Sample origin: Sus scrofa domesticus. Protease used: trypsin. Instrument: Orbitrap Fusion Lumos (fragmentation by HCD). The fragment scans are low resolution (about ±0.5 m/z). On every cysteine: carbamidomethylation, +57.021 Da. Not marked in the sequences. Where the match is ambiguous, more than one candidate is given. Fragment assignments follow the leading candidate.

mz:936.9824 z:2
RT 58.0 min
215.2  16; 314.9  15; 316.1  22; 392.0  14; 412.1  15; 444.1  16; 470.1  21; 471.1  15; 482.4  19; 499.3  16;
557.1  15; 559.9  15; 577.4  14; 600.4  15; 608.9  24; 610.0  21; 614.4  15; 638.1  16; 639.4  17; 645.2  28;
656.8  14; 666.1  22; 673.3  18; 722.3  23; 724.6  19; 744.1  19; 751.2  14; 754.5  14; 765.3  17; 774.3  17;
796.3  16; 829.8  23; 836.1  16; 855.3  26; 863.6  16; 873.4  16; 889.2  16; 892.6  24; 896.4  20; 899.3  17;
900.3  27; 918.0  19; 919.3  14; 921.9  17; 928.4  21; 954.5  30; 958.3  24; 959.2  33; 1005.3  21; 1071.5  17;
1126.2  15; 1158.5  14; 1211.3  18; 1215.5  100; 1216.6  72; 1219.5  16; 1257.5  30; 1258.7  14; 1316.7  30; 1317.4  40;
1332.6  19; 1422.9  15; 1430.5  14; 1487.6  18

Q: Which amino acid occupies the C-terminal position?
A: Arginine (R)

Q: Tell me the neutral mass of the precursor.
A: The neutral mass is 1871.950 Da, from (m/z − 1.00728) × 2.

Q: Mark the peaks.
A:
316.1  b3
412.1  y3-NH3
444.1  b5
557.1  y4 or b6
559.9  y9^2
744.1  y13^2
1005.3  y8
1215.5  y10
1216.6  y10 iso1
1316.7  y11

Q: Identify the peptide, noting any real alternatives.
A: LSDAGITPLFLTSQEDR(+10) [99%]

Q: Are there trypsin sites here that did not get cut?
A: None present.

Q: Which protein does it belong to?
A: Collagen alpha-3(VI) chain (COL6A3, A0A8D0XST9), residues 2532 to 2548 (other genes whose proteins hold it: 50).

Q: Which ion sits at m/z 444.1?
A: For m/z 444.1, the assignment is b5: the first 5 residues (LSDAG), charge 1+.